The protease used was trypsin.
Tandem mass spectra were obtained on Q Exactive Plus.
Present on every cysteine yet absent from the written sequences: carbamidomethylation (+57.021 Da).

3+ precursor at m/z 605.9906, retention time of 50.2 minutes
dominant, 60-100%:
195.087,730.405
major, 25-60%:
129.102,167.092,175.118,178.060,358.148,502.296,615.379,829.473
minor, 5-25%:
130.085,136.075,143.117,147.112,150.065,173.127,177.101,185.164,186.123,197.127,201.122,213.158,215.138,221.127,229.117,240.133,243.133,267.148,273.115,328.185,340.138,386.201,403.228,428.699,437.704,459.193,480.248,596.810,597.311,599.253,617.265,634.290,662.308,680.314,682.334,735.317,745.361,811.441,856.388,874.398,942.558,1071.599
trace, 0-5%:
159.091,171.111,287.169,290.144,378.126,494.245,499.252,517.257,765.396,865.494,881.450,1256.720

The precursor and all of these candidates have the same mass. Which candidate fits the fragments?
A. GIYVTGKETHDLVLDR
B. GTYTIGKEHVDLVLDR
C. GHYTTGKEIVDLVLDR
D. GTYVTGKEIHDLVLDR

C, that is, GHYTTGKEIVDLVLDR. Match counts for b and y ions: 7 for A, 8 for B, 19 for C and 6 for D.

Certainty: 0.99
Peak assignments: 175.118 [y_1], 290.144 [y_2], 403.228 [y_3], 502.296 [y_4], 615.379 [y_5], 730.405 [y_6], 829.473 [y_7], 942.558 [y_8], 1071.599 [y_9], 1256.720 [y_11], 811.441 [y_14++], 195.087 [b_2], 358.148 [b_3], 459.193 [b_4], 617.265 [b_6], 745.361 [b_7], 874.398 [b_8], 437.704 [b_8++], 494.245 [b_9++], 273.115 [y_2-NH3], 386.201 [y_3-NH3], 340.138 [b_3-H2O], 599.253 [b_6-H2O], 856.388 [b_8-H2O], 428.699 [b_8-H2O++], 167.092 [a_2], 185.164 [internal IV-CO], 186.123 [internal GK], 201.122 [internal DL-CO], 213.158 [internal IV], 215.138 [internal EI-CO], 229.117 [internal DL], 243.133 [internal EI], 287.169 [internal TGK], 328.185 [internal IVD], 136.075 [imm Y]